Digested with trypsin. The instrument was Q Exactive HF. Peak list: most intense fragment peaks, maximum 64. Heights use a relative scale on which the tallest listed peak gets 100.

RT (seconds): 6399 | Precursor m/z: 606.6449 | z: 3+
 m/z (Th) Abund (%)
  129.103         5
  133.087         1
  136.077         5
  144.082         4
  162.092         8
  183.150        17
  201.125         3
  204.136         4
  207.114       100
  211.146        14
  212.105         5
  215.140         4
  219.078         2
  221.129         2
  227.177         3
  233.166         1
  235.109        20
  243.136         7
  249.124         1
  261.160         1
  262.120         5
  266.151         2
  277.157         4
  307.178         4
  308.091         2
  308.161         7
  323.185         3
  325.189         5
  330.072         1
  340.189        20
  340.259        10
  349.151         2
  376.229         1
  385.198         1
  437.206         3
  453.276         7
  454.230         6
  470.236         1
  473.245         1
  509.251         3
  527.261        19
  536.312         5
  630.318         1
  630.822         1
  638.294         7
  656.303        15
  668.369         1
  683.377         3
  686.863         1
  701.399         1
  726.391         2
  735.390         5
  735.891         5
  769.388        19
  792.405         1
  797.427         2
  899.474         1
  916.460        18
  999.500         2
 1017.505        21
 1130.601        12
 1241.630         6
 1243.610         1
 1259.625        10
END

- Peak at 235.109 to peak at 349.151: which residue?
  It works out to 114.042, which fits asparagine (N) (residue mass 114.043).

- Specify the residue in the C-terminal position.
  That is lysine (K).

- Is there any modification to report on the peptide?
  None to report.

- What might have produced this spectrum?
  1. SFNPLELTFLEGEHGK, probability 99%

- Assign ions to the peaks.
  207.11	a2
1017.51	y9
235.11	b2
340.19	int. PLE
769.39	y7
527.26	y5
916.46	y8
183.15	int. PL-28
656.30	y6
211.15	int. PL
1130.60	y10
1259.63	y11
638.29	y6-18
453.28	int. PLEL
243.14	int. LE
1241.63	y11-18
454.23	int. NPLE
735.89	y13^2+ isotope
212.11	int. NP
735.39	y13^2+
129.10	y1-18
325.19	int. NPL
262.12	int. FN
204.14	y2
215.14	int. LT
323.19	y3-18
509.25	y9^2+
349.15	b3
221.13	int. TF-28
999.50	y9-18
726.39	y13-18^2+
233.17	int. FL-28
385.20	y7^2+
792.41	y14^2+
630.82	y11^2+ isotope
686.86	y12^2+
249.12	int. TF
261.16	int. FL
470.24	y4
630.32	y11^2+

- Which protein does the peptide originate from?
  TEP1-F (A0A4D5RH81, Ixodes scapularis), residues 328 to 343 (not unique: other genes encoding it, 2).

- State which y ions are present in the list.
  y2, y4, y5, y6, y7, y8, y9, y10, y11, y12, y13 and y14.

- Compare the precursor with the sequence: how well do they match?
  The deviation from the calculated m/z of 606.6405 is +7.3 ppm.

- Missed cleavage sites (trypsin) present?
  There are none.